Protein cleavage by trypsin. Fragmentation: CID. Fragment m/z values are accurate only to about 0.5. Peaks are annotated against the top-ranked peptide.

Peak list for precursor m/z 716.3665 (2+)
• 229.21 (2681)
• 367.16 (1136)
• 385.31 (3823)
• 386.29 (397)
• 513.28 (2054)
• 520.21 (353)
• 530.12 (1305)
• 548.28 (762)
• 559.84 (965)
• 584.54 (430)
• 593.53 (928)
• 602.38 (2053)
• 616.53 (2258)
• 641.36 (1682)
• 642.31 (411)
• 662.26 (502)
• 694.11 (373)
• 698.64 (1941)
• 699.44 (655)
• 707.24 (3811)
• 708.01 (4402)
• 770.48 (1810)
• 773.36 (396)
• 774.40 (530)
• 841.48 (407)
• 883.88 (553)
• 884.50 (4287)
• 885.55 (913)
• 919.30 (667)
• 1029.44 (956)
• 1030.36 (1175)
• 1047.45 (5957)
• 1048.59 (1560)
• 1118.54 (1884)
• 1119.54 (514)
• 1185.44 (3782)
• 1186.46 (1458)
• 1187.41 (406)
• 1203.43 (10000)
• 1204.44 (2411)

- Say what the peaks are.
  - y2, 229.21
- b4-H2O or y3-H2O, 367.16
- y3 or b4, 385.31
- y4, 513.28
- a5, 520.21
- b5-H2O, 530.12
- b5, 548.28
- y9++, 559.84
- b10++, 602.38
- y10++, 616.53
- y5, 641.36
- y5 iso1, 642.31
- b6, 662.26
- p-H2O++, 707.24
- y6, 770.48
- b7-H2O, 773.36
- b7-NH3, 774.40
- y7, 884.50
- y7 iso1, 885.55
- b8, 919.30
- b9-H2O or y8-H2O, 1029.44
- b9-NH3 or y8-NH3, 1030.36
- y8 or b9, 1047.45
- y9, 1118.54
- y9 iso1, 1119.54
- b10-H2O, 1185.44
- b10-H2O iso1, 1186.46
- b10, 1203.43
- b10 iso1, 1204.44

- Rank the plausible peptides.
  EALAYNEQQRPL
Confidence in the match: 99%
Other candidates: n/a

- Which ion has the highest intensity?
  m/z 1203.43 is b10: the first 10 residues (EALAYNEQQR), charge 1+.

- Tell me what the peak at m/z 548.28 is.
  At m/z 548.28: b5, corresponding to the first 5 residues (EALAY), charge 1+.

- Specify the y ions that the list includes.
  y2, y4, y5, y6, y7, y9 and y10.

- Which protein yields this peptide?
  Leucyl aminopeptidase (Aminopeptidase T) (SAMN02745229_00281, A0A1M5QEV9, Butyrivibrio fibrisolvens), residues 344 to 355.